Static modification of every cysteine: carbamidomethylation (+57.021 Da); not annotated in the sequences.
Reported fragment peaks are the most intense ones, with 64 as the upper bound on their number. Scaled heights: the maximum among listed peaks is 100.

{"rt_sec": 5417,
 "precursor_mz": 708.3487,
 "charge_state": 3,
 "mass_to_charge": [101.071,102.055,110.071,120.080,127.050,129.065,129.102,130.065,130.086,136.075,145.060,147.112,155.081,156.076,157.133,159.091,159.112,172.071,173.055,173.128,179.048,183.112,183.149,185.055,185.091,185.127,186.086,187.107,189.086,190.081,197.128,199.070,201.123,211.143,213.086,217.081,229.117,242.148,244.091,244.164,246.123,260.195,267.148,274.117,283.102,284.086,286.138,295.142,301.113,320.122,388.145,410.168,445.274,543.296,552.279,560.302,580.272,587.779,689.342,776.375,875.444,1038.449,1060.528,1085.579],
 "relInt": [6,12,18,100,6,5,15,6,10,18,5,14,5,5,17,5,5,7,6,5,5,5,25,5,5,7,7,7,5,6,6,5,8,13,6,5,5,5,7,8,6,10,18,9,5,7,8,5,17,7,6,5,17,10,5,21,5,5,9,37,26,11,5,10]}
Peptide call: FFDGLASGNEPIVSEN(deam)GQLK
Confidence: confident
Not ruled out: nothing close
PTMs: deamidation on N16 | Elemental formula: C94H143N23O33 | Matched intensity: 77% | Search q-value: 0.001 | Measured neutral mass: 2122.024 Da | Order taken from the database: G4-L5, A6-E10, P11-I12, G17-Q18
Identified fragments: imm. F 120.080 | y7 776.375 | y8 875.444 | internal PI-CO 183.149 | y5 560.302 | a2 267.148 | y4 445.274 | internal LA-CO 157.133 | internal GNE 301.113 | y1-H2O 129.102 | y1 147.112 | internal PI 211.143 | imm. E 102.055 | b10 1038.449 | y1-NH3 130.086 | y10 1085.579 | y10++ 543.296 | y2 260.195 | y6 689.342 | internal DGL 286.138 | internal GN 172.071 | internal NE 244.091 | internal VS 187.107 | internal GQ 186.086 | internal FDG 320.122 | internal LA 185.127 | internal SG-H2O 127.050 | internal DG 173.055 | internal SGNE 388.145 | imm. Q 101.071 | internal SE 217.081 | internal QL 242.148 | b2 295.142 | b5 580.272 | internal GNE-H2O 283.102 | internal VS-CO 159.112 | internal SE-H2O 199.070 | internal SE-CO 189.086 | internal SG 145.060 | a5 552.279 | b3 410.168

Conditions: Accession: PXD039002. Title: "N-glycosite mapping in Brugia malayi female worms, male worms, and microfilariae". The material is from Brugia malayi. Experimental condition: material: microfilariae; time: microfilariae; treatment: PNGase F deglycosylation in 18O water; extract: total tryptic peptides (no enrichment). Enzyme used for proteolysis: trypsin. The fragmentation method was HCD, and the measurements were made on Q Exactive.